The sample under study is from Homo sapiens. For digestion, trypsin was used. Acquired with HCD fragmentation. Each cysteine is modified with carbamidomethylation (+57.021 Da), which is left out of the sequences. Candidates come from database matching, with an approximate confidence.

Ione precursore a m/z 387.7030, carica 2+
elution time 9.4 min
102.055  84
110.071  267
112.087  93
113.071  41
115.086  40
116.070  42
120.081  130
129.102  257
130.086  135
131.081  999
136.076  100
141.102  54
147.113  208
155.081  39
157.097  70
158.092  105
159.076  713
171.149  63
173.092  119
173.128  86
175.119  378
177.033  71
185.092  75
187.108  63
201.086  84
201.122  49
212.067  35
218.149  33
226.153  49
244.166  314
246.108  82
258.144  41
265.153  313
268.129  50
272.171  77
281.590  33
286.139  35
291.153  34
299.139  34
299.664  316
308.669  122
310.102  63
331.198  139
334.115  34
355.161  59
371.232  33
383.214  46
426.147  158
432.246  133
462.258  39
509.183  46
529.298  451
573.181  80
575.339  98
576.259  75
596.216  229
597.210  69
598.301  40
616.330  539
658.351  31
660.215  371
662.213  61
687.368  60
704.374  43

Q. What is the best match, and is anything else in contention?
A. SASPTSPK - 99%

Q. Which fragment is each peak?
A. {"129.102": "y1-H2O", "130.086": "y1-NH3", "131.081": "a2", "147.113": "y1", "157.097": "int SP-CO", "159.076": "b2", "185.092": "int SP", "226.153": "y2-H2O", "244.166": "y2", "246.108": "b3", "265.153": "y5^2", "268.129": "int SPT-H2O", "286.139": "int SPT", "299.664": "y6-H2O^2", "308.669": "y6^2", "331.198": "y3", "432.246": "y4", "529.298": "y5", "616.330": "y6", "687.368": "y7"}

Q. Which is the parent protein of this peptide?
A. Immunoglobulin alpha-2 heavy chain (P0DOX2), residues 115 to 122.

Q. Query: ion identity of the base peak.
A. At m/z 131.081 the ion is a2, which denotes the first 2 residues (SA), charge 1+, minus CO.